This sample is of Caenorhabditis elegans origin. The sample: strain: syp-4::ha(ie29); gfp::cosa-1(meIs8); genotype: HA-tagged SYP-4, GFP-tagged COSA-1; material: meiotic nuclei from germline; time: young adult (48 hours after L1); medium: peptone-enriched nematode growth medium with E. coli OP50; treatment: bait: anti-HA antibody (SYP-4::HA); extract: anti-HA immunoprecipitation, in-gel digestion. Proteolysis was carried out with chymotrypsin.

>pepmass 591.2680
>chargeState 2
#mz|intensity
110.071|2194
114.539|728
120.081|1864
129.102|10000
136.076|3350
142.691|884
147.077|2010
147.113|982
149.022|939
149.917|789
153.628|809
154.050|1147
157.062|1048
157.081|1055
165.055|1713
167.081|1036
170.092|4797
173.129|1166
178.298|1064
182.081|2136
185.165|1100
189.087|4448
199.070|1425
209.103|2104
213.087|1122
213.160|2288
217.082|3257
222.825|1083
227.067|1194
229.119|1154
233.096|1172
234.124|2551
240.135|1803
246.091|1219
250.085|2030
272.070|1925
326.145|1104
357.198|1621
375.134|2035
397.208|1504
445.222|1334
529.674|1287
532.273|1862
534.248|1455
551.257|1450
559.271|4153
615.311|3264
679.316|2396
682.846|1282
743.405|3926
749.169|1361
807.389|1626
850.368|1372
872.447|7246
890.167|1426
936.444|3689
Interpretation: NMEKM[+15.9949]RDEL [90%]
Mods: oxidation on M5
Protein: Small-subunit processome (CELE_F27C1.6, P91280)
Protein positions: 615-623
Precursor neutral mass: 1180.521 Da
Identified fragments: b2+ (246.091), b3+ (375.134), y4+ (532.273), y8++ (534.248), precursor-CH4SO++ (559.271), y5-CH4SO+ (615.311), y5+ (679.316), y6-CH4SO+ (743.405), y7-CH4SO+ (872.447), y7+ (936.444)